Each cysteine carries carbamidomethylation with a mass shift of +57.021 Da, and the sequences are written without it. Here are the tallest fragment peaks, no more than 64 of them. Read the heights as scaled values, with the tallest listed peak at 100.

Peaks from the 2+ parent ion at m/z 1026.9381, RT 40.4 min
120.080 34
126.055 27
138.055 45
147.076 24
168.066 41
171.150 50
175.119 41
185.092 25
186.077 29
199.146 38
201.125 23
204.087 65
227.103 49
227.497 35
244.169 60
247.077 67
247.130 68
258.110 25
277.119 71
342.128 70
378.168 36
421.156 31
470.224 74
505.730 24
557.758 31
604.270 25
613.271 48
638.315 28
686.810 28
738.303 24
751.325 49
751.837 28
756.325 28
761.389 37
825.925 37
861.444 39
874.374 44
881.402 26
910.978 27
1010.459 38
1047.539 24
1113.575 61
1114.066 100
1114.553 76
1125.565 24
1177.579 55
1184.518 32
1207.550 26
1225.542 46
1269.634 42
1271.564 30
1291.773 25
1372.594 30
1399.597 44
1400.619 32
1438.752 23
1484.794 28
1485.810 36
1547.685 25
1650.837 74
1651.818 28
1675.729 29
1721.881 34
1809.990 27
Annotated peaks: {"120.080": "Imm-F", "147.076": "a2", "247.130": "y2", "378.168": "y3", "1184.518": "b12", "1271.564": "b13", "1399.597": "b14", "1675.729": "b16"}
Best candidate: SSPEDKPAGGEESQFEMDI [90%]
Formula: C85H129N21O36S
Precursor error: -0.6 ppm
Species: Bos taurus
Neutral mass: 2051.862 Da
Order not shown by the fragments: S1-E12, F15-E16, D18-I19

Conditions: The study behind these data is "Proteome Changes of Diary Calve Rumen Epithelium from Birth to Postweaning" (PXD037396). Organism: Bos taurus. Recorded for this sample: strain: Holstein; material: rumen epithelium. The protease here was trypsin. The instrument was Q Exactive HF, and the fragmentation method was HCD.